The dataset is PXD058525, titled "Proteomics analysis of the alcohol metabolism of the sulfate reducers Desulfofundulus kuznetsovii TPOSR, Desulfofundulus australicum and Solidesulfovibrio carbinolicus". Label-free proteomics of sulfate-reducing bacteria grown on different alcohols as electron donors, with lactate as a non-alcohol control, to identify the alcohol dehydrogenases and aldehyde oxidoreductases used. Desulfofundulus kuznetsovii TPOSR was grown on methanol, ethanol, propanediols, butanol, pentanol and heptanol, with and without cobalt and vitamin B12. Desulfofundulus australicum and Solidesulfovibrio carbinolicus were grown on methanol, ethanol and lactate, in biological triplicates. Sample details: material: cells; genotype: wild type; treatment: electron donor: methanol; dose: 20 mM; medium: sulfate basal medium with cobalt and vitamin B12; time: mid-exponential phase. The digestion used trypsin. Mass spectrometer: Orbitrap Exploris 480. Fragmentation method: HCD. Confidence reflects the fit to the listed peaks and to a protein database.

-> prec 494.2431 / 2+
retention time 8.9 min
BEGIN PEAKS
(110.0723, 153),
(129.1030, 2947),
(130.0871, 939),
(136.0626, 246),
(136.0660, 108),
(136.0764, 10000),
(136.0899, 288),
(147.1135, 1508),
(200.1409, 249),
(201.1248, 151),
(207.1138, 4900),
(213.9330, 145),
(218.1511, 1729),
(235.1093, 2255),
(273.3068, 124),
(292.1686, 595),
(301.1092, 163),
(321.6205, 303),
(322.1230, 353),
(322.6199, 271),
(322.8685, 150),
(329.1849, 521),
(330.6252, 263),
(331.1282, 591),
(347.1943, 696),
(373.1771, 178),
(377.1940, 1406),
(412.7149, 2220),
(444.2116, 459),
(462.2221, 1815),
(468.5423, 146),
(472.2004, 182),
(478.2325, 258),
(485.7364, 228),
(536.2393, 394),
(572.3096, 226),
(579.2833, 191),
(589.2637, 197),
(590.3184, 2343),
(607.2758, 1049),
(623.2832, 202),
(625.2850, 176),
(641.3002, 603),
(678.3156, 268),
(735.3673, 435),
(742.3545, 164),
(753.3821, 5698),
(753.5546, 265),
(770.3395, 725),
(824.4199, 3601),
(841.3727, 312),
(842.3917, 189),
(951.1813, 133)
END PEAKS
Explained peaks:
| m/z | ion |
|---|---|
| 147.11 | y1 +K |
| 218.15 | y2 +A |
| 347.19 | y3 +E |
| 462.22 | y4 +D |
| 590.32 | y5 +K |
| 753.38 | y6 +Y |
| 377.19 | y6++ |
| 824.42 | y7 +A |
| 412.71 | y7++ |
| 235.11 | b2 +YA |
| 641.30 | b5 +YKD |
| 770.34 | b6 +E |
| 841.37 | b7 +A |
| 129.10 | y1-H2O |
| 130.09 | y1-NH3 |
| 200.14 | y2-H2O |
| 201.12 | y2-NH3 |
| 329.18 | y3-H2O |
| 444.21 | y4-H2O |
| 572.31 | y5-H2O |
| 735.37 | y6-H2O |
| 623.28 | b5-H2O |
| 207.11 | a2 |
| 485.74 | precursor-NH3++ |
| 292.17 | internal YK |
| 373.18 | internal KDE |
| 478.23 | internal AYKD |
| 536.24 | internal YKDE |
| 136.08 | imm Y |
Possible identities: {"YAYKDEAK": "99%"}
Matched intensity: 89%
Cleavages seen: 7 of 7
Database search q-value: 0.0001
Protein: Uncharacterized protein (C3Y92_10805, A0A4P6HM43)
Protein positions: 163-170
Neutral mass: 986.472 Da
Stretches of unproven order: none